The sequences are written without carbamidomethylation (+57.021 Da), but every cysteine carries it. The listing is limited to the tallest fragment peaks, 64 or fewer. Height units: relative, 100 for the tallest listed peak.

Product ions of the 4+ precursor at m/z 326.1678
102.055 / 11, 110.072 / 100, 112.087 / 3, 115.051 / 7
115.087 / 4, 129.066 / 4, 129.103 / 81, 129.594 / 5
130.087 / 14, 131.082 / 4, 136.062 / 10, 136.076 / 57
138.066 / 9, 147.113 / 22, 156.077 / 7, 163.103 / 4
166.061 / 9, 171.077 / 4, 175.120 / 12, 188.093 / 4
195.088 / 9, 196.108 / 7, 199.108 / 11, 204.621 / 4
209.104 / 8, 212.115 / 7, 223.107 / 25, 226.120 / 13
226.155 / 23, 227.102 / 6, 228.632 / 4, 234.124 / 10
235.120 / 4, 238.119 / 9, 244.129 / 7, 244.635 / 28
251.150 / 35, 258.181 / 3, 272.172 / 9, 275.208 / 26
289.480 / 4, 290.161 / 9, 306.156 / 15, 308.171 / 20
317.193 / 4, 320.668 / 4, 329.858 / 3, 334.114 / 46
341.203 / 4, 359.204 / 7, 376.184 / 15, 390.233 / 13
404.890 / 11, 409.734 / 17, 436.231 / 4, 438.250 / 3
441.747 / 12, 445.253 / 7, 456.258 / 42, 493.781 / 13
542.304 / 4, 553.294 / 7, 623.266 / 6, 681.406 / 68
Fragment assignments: 102.06: imm(E), 110.07: imm(H), 129.10: y1-H2O, 129.59: y2-NH3^2, 130.09: y1-NH3, 136.08: imm(Y), 147.11: y1, 251.15: b2, 258.18: y2-NH3, 275.21: y2, 289.48: y7^3, 290.16: b3-H2O, 308.17: b3, 320.67: y5^2, 376.18: y6-H2O^2, 390.23: y3, 436.23: b4, 553.29: y4
Likeliest peptide: LHGQPESYDKK
Estimated confidence: confident
Modified residues: none
Theoretical neutral mass: 1300.6412 Da
Mass error: +0.7 ppm
Matched intensity: 45%
Protein: calcium/calmodulin-dependent protein kinase (camk-1, V5IQT6)
Organism: Neurospora crassa
Neutral mass: 1300.642 Da
Residues the ladder does not order: L1-H2, P5-E6

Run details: The sample was prepared from Neurospora crassa. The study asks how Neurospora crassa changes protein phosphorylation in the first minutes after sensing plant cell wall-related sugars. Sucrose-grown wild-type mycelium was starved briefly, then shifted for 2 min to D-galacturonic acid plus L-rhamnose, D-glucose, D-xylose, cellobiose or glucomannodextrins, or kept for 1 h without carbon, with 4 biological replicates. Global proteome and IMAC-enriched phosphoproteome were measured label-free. Experimental condition: strain: FGSC 2489; genotype: wild type; medium: Vogel's salts, pre-grown on 2% sucrose; treatment: D-galacturonic acid + L-rhamnose; dose: 1 mM each; time: 2 minute. Proteolysis: trypsin. Mass spectrometer: Q Exactive.